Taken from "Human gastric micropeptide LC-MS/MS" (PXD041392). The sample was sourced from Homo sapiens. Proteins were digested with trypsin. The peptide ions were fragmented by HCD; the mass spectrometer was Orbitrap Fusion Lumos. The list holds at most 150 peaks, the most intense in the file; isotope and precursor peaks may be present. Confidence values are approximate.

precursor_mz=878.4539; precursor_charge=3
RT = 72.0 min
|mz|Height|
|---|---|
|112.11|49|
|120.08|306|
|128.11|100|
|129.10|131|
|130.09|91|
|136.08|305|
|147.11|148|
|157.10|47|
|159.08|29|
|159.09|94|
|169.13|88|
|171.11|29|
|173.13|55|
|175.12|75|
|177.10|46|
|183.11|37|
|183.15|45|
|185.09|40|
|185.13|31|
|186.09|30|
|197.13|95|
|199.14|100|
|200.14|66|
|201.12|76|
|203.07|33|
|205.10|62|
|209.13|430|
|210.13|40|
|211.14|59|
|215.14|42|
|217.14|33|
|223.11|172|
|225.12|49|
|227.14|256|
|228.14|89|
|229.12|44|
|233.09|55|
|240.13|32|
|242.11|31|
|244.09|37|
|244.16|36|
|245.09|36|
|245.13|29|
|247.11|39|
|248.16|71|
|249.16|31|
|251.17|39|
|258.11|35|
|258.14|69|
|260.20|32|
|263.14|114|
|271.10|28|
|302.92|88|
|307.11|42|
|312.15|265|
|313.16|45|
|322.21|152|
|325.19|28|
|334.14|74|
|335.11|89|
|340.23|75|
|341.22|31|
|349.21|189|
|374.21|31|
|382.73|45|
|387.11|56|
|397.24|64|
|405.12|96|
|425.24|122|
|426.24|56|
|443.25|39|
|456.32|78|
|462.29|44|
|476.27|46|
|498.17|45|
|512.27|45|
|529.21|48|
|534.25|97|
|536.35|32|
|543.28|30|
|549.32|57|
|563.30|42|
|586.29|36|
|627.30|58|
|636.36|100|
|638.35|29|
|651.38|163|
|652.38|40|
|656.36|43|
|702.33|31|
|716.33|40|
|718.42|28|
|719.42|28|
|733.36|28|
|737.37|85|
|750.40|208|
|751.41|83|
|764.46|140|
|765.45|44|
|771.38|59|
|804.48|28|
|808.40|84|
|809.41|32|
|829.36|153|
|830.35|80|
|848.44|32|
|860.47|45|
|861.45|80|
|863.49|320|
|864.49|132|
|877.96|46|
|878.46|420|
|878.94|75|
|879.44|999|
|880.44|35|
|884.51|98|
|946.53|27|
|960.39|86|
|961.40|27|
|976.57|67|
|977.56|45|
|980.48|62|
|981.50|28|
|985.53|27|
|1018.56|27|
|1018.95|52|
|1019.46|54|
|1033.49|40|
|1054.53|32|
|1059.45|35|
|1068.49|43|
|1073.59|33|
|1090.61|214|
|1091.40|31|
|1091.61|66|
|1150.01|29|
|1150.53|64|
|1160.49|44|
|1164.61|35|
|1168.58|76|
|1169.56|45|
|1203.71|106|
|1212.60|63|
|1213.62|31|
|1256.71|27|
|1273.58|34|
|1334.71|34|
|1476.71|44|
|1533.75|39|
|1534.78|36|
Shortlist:
- (+26.02)-ISIPVDISDSDMMLNIINSSITTK [probable]
PTMs: an acetaldehyde adduct on the N-terminus
Calculated monoisotopic mass: 2632.3340 Da
Error: +2.2 ppm
Share of listed intensity explained: 37%
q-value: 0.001
Taxon: Homo sapiens
Measured neutral mass: 2632.340 Da
Identified fragments:
a1+	112.11
y1-H2O+	129.10
y1-NH3+	130.09
y1+	147.11
a2+	199.14
b2-H2O+	209.13
b2-H2O+ 13C	210.13
b2+	227.14
y2+	248.16
internal-PVD	312.15
internal-PVD 13C	313.16
b3-H2O+	322.21
b3+	340.23
internal-LNI	341.22
y3+	349.21
internal-SIPV	397.24
internal-SDSD	405.12
internal-IPVD	425.24
internal-IPVD 13C	426.24
y4+	462.29
b5+	536.35
y5+	549.32
internal-PVDISD	627.30
y6+	636.36
b6+	651.38
b6+ 13C	652.38
y7-NH3+	733.36
y7+	750.40
y7+ 13C	751.41
b7+	764.46
y8+	863.49
y8+ 13C	864.49
y9+	976.57
y10-NH3+	1073.59
y10+	1090.61
y10+ 13C	1091.61
b11+	1168.58
y11+	1203.71